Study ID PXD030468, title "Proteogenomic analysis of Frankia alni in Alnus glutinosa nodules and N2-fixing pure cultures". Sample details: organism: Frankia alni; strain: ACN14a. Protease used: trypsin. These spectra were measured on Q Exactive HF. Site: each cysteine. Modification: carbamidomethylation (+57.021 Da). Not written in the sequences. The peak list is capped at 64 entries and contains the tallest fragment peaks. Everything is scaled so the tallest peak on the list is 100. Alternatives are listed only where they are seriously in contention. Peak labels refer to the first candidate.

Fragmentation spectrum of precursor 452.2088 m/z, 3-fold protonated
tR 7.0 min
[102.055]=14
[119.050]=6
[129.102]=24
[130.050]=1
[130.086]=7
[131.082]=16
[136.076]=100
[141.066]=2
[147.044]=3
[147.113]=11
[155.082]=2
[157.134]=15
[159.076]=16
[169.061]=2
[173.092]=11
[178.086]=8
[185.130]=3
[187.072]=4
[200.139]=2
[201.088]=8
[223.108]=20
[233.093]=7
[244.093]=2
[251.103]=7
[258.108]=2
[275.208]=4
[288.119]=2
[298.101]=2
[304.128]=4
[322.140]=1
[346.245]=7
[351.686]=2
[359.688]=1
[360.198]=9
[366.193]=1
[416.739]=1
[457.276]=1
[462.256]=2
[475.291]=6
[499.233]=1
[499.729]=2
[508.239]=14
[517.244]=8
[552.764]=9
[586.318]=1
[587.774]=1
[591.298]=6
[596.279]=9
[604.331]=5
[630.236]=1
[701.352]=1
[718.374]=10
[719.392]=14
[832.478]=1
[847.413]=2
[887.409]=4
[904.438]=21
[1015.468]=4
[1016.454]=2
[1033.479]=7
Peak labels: none
First choice: unassigned
Neutral mass: 1353.605 Da